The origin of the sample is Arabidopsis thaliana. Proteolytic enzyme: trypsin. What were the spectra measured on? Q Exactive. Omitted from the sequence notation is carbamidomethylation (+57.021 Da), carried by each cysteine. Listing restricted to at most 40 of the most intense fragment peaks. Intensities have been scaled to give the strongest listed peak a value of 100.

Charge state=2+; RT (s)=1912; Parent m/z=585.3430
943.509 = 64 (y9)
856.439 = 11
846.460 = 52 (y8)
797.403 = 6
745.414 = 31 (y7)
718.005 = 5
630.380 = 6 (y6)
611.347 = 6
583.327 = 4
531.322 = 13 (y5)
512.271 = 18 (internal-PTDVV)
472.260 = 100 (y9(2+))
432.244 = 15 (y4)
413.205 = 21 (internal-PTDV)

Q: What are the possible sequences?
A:
1) LLPTDVVVADK	0.99

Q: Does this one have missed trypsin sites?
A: No site was missed.